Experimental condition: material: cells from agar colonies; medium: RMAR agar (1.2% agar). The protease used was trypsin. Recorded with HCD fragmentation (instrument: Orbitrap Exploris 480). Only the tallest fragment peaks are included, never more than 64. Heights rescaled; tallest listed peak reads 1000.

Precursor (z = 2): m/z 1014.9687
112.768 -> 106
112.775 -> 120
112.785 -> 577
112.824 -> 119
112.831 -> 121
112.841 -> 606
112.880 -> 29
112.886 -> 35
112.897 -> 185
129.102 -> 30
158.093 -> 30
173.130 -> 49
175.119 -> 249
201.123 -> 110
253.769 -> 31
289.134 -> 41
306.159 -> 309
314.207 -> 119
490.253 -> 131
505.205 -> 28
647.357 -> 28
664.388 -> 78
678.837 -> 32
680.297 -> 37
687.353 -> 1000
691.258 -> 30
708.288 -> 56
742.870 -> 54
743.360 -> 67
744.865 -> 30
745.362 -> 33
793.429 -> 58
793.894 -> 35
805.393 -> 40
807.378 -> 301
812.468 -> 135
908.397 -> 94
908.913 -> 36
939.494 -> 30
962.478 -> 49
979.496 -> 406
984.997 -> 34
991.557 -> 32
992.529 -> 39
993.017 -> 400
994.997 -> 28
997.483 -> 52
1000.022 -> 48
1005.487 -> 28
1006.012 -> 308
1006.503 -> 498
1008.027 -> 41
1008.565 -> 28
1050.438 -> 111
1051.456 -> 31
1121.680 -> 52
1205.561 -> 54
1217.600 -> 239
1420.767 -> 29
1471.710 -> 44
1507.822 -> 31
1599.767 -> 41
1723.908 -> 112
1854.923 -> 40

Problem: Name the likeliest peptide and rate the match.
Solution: VNSDEYVQDGEEGLYRR
Certainty: firm

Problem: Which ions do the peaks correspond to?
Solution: 158.093 is y1-NH3; 175.119 is y1; 490.253 is y8 2+; 647.357 is y5-NH3; 664.388 is y5; 691.258 is b6-NH3; 708.288 is b6; 742.870 is y12 2+; 793.429 is y6; 807.378 is y13 2+; 908.397 is y15 2+; 962.478 is y8-NH3; 979.496 is y8; 1050.438 is b9; 1205.561 is y10-NH3
Likely co-fragmented peptide: TVLVQDRPVLGGNASSEMR, 2+, precursor 1015.03. Ions: 201.123 is b2; 306.159 is y2; 314.207 is b3; 812.468 is b7; 1217.600 is y12; 1507.822 is b15; 1723.908 is b17